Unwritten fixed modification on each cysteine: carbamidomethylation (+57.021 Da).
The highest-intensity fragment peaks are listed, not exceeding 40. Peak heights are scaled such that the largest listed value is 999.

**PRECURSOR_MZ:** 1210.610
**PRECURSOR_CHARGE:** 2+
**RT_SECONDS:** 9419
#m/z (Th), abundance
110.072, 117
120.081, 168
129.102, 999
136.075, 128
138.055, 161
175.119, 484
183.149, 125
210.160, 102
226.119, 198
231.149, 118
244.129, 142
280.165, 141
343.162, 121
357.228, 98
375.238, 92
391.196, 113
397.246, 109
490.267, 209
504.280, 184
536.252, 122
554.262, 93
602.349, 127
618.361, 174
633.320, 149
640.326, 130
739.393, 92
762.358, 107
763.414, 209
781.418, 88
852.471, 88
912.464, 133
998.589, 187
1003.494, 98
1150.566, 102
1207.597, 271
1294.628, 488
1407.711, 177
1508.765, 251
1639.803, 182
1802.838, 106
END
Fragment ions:
y1: 175.119
y4: 504.280
y5: 633.320
y6: 762.358
y8: 1003.494
y9: 1150.566
y10: 1207.597
y11: 1294.628
y12: 1407.711
y13: 1508.765
y14: 1639.803
y15: 1802.838
b3: 375.238
b4: 490.267
b5: 618.361
b6: 781.418
b7: 912.464
b2-H2O: 210.160
b3-H2O: 357.228
b6-H2O: 763.414
DK internal: 244.129
FDK internal: 391.196
FDKY internal: 554.262
imm. F: 120.081
imm. Y: 136.075
Putative peptide: KVFDKYMTISGFQIEETIDR
Match confidence: confident, 99%
PTMs: none | Calculated monoisotopic mass: 2419.2093 Da | Share of listed intensity explained: 61% | Cleavages seen: 14 of 19 | From protein: Annexin A5 (ANXA5, P08758) | Precursor neutral mass: 2419.205 Da

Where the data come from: Material from Homo sapiens was analysed. Sample conditions: material: primary fibroblasts; treatment: interleukin 1-beta; extract: cytoplasmic fraction; method: Q Exactive, data-dependent, label-free. Protease: trypsin. Acquired with HCD fragmentation.